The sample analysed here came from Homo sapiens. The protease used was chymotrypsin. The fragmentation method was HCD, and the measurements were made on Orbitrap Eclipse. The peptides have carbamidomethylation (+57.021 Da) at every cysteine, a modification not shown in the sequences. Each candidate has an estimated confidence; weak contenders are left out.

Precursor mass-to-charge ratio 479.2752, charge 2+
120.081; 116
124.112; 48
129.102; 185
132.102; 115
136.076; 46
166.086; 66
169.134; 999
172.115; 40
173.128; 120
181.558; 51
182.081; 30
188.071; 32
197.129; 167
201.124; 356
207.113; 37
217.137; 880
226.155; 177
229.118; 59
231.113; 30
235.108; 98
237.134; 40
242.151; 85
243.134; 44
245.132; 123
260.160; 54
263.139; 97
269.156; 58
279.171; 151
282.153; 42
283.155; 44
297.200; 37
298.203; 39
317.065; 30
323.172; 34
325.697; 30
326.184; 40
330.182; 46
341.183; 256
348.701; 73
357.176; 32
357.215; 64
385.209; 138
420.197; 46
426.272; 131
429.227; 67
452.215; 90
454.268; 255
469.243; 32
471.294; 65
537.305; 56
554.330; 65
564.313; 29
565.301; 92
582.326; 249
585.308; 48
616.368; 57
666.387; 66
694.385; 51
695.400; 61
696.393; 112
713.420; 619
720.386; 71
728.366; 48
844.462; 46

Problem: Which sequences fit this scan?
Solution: IMPKDIQL (confidence 99%)

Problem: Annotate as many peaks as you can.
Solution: 132.102: y1, 217.137: a2, 242.151: y2-H2O, 243.134: y2-NH3, 245.132: b2, 260.160: y2, 341.183: b6-NH3^2, 348.701: y6-NH3^2, 357.176: int(DIQ), 357.215: y6^2, 454.268: int(PKDI), 582.326: int(PKDIQ), 585.308: b5, 616.368: y5, 696.393: y6-NH3, 713.420: y6, 844.462: y7

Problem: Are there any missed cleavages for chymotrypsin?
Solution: None present.

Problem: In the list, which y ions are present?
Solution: y1, y2, y5, y6 and y7.